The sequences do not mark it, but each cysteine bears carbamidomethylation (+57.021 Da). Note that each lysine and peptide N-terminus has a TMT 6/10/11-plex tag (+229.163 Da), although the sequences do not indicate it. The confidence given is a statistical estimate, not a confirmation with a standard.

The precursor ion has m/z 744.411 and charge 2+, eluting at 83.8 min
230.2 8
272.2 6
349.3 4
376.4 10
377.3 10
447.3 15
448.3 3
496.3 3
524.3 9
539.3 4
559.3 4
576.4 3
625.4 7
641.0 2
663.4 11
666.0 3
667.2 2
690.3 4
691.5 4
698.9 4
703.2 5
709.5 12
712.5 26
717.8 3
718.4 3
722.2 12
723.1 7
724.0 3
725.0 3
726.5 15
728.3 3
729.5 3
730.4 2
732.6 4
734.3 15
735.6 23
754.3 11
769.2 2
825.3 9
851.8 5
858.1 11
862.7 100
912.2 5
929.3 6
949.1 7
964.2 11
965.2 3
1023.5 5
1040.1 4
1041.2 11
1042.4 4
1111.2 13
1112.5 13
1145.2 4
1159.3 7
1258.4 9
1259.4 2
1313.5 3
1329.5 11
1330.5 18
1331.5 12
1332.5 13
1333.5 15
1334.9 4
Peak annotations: 735.6 is prec-H2O^2 | 734.3 is y5 | 447.3 is y2 | 1112.5 is b8 | 964.2 is y7 | 1041.2 is b7 | 663.4 is y4 | 754.3 is b4 | 376.4 is y1 | 825.3 is b5 | 524.3 is b2 | 625.4 is b3 | 912.2 is b6 | 1023.5 is b7-H2O | 559.3 is y3-NH3 | 1042.4 is b7 iso1 | 349.3 is a1 | 448.3 is y2 iso1 | 496.3 is a2 | 576.4 is y3 | 965.2 is y7 iso1
Shortlist:
1. FFTEASEAK, probability 99%
PTMs: only the fixed ones
Chemical formula: C63[13C]8H108N12[15N]2O20
Calculated mass: 1486.8073 Da
Bond coverage: 7 of 8
From protein: Cotranscriptional regulator ARB2A (ARB2A, Q8WUF8)
Protein positions: 388-396
Organism: Homo sapiens
Neutral mass: 1486.807 Da
Order not fixed by the main ion series: F1-F2

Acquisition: The sample was obtained from Homo sapiens. Sample details: run type: fraction series; material: hiPSC-derived pancreatic endocrine cells and adult pancreatic islets (mixed in TMT pool); extract: basic pH reversed-phase peptide fraction. enzyme=trypsin. For these measurements the instrument was Orbitrap Fusion and fragmentation was done by CID. Fragments were measured at unit resolution, so match them within 0.5 m/z.